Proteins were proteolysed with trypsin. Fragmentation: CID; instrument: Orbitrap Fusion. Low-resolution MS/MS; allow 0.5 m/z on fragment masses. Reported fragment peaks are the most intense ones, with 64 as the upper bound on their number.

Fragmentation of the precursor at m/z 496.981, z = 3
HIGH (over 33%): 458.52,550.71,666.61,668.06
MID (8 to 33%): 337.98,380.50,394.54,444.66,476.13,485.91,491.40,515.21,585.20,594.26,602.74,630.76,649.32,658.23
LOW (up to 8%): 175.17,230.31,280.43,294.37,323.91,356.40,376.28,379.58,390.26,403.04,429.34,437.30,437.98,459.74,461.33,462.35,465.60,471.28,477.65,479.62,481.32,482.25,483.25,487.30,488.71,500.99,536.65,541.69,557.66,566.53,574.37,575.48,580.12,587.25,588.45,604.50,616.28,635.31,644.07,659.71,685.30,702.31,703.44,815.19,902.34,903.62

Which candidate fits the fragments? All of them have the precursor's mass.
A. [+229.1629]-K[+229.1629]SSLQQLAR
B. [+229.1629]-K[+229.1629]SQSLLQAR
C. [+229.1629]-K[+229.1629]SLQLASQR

[+229.1629]-K[+229.1629]SLQLASQR, choice C.

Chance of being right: 99%
Fragment ions: {"y1": 175.17, "y3": 390.26, "y4": 461.33, "y5": 574.37, "y6": 702.31, "b2²⁺": 337.98, "b3²⁺": 394.54, "b4²⁺": 458.52, "b5²⁺": 515.21, "b6²⁺": 550.71, "b7²⁺": 594.26, "b8²⁺": 658.23, "b7-H2O²⁺": 585.20, "b8-H2O²⁺ or b8-NH3²⁺": 649.32, "precursor-H2O³⁺": 491.40, "y4 iso1": 462.35, "y5 iso1": 575.48, "y6 iso1": 703.44}